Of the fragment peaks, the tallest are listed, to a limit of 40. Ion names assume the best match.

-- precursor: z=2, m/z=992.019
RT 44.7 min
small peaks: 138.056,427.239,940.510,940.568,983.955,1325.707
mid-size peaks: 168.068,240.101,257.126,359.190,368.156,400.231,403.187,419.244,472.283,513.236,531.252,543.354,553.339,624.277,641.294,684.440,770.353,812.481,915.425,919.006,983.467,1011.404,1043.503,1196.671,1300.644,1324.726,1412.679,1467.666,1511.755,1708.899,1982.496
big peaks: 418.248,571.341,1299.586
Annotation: 403.187 is y3, 531.252 is y4, 915.425 is y7, 1043.503 is y8, 1299.586 is y10, 1412.679 is y11, 1511.755 is y12, 359.190 is b4, 472.283 is b5, 571.341 is b6, 684.440 is b7, 812.481 is b8, 1196.671 is b11, 1324.726 is b12, 1708.899 is b15, 257.126 is y2-H2O, 770.353 is y6-NH3, 553.339 is b6-H2O, 543.354 is a6
Best candidate: SSLALVIQQQQQQQQQQ
Chance of being right: 99%
Modifications: none; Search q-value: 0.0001; Precursor neutral mass: 1982.023 Da; Residues the ladder does not order: S1-A4

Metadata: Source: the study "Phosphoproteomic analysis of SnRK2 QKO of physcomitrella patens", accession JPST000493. Sample conditions: organism: Physcomitrella patens. Proteins were digested with trypsin. Spectrometer: TripleTOF 5600.